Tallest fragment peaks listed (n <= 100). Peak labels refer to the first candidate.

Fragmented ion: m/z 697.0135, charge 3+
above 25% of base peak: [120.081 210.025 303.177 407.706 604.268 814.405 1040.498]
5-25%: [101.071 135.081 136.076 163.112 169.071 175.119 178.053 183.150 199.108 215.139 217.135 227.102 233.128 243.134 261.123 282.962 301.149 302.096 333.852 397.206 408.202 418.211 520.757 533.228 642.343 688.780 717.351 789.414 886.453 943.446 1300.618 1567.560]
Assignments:
y1 +R	175.119
y2 +Q	303.177
y4 +DD	533.228
y5 +A	604.268
y6 +L	717.351
y7 +P	814.405
y7^2+	407.706
y8 +E	943.446
y9 +P	1040.498
y9^2+	520.757
y11 +PY	1300.618
b2 +LE	243.134
b6	642.343
b7 +F	789.414
b4-H2O	397.206
a2	215.139
internal PE-CO	199.108
internal PE	227.102
internal PY-CO	233.128
internal PY	261.123
internal TAQ	301.149
internal ADD	302.096
imm Q	101.071
imm F	120.081
imm Y	136.076
Suggested sequence: LETAQVFPYPEPLADDQR
Match confidence: very strong, 99%
PTMs: none
Chemical formula: C94H141N23O31
Mass error: +1.1 ppm
Bond coverage: 11 of 17
Neutral mass: 2088.019 Da
Residues the ladder does not order: L1-E2, T3-V6, P8-Y9

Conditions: Protease: trypsin. MS2 spectra: HCD, acquired on Q Exactive.